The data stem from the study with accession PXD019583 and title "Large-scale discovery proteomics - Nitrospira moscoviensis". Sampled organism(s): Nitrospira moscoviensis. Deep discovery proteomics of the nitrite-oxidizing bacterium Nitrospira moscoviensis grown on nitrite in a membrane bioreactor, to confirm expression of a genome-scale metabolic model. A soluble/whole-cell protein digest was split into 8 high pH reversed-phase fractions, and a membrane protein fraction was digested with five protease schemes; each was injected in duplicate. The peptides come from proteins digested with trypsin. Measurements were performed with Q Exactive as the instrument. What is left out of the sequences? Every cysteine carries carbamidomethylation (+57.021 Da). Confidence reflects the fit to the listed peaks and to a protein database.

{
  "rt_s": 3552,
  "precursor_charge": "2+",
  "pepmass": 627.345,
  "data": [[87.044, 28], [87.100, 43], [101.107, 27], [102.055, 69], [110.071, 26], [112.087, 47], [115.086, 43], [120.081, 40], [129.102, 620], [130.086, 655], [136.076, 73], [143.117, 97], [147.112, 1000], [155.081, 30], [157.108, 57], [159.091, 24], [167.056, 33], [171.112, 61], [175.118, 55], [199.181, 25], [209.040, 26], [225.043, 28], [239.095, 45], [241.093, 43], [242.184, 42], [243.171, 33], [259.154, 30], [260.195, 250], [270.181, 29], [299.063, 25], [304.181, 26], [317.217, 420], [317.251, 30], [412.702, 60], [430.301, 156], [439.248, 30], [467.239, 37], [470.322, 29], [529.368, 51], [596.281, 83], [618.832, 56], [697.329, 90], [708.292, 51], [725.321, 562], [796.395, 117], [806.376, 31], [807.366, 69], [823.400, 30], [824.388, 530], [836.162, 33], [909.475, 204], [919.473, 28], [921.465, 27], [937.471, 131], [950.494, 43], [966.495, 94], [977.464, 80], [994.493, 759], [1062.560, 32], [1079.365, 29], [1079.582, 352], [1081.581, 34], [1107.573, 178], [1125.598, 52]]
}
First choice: RFYEEVLGLK (very high)
Modified residues: none | Elemental formula: C59H92N14O16 | Cleavages seen: 7 of 9 | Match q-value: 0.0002 | Protein: Putative Lactoylglutathione lyase (NITMOv2_0453, A0A0K2G7P0) | Position in protein: 21-30 | Protein's organism: Nitrospira moscoviensis | Precursor neutral mass: 1252.675 Da
Fragment annotation:
101.107: Imm-K
102.055: Imm-E
112.087: Imm-R-NH3
120.081: Imm-F
129.102: y(1)-H2O
130.086: y(1)-NH3
136.076: Imm-Y
143.117: internal LG-CO
147.112: y(1)
171.112: internal LG
242.184: y(2)-H2O
243.171: y(2)-NH3
260.195: y(2)
270.181: internal VLG
317.217: y(3)
412.702: b(6)++
430.301: y(4)
439.248: a(3)
467.239: b(3)
529.368: y(5)
596.281: b(4)
618.832: p-NH3++
697.329: a(5)
708.292: b(5)-NH3
725.321: b(5)
796.395: a(6)
806.376: b(6)-H2O
807.366: b(6)-NH3
824.388: b(6)
909.475: a(7)
937.471: b(7)
966.495: a(8)
977.464: b(8)-NH3
994.493: b(8)
1079.582: y(9)-H2O
1107.573: b(9)